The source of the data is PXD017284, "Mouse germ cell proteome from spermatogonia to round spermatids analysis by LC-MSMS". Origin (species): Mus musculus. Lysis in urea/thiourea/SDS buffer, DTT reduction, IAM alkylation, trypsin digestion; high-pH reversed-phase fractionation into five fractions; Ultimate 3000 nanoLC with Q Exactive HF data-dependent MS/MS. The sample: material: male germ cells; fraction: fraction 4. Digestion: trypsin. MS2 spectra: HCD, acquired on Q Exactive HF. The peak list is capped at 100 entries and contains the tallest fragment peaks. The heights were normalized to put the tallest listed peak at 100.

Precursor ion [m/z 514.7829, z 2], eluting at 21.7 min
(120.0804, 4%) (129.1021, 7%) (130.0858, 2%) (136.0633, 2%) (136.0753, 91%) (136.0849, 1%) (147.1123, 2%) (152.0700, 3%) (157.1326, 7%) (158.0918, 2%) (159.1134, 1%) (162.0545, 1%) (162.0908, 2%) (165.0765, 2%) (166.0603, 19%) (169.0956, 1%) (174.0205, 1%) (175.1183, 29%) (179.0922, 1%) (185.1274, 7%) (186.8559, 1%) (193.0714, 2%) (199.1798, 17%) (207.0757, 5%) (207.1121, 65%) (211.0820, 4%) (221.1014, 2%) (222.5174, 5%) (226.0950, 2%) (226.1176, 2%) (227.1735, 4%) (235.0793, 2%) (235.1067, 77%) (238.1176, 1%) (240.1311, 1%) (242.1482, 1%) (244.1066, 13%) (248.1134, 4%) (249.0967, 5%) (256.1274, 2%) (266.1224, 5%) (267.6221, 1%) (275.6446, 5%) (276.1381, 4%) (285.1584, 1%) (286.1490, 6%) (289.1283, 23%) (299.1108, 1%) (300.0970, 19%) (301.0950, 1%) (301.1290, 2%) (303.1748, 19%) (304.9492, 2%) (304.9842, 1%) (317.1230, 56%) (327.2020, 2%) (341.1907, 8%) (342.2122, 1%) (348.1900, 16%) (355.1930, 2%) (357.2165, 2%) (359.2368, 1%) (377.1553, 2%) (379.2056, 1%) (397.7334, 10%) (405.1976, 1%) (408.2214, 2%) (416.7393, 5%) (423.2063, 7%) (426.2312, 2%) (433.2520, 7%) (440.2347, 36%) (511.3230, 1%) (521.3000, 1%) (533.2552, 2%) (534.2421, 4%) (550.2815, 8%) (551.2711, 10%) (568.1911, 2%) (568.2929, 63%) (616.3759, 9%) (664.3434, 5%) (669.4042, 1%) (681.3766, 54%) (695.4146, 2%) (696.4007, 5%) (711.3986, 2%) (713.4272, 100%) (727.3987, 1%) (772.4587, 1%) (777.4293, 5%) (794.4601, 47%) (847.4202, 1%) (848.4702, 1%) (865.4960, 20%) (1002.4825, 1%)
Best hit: YALIQHQR
Probability: 99%
Mods: none | Chemical formula: C46H73N15O12 | Calculated monoisotopic mass: 1027.5563 Da | Precursor mass error: -4.9 ppm | Bonds covered: 7 of 7 | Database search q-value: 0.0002 | Protein match: Transcriptional repressor CTCFL (Ctcfl, A2APF3) | Residues: 471-478 | Species: Mus musculus | Order not fixed by the main ion series: none
Fragment annotation:
m/z 136.0753: immonium Y
m/z 157.1326: int AL-28
m/z 158.0918: y1-17
m/z 175.1183: y1
m/z 185.1274: int AL
m/z 199.1798: int LI-28
m/z 207.1121: a2
m/z 227.1735: int LI
m/z 235.1067: b2
m/z 242.1482: int IQ
m/z 266.1224: int QH
m/z 276.1381: y4-17^2
m/z 286.1490: y2-17
m/z 303.1748: y2
m/z 341.1907: y5^2
m/z 348.1900: b3
m/z 379.2056: int IQH
m/z 397.7334: y6^2
m/z 423.2063: y3-17
m/z 433.2520: y7^2
m/z 440.2347: y3
m/z 550.2815: y4-18
m/z 551.2711: y4-17
m/z 568.2929: y4
m/z 664.3434: y5-17
m/z 681.3766: y5
m/z 777.4293: y6-17
m/z 794.4601: y6
m/z 848.4702: y7-17
m/z 865.4960: y7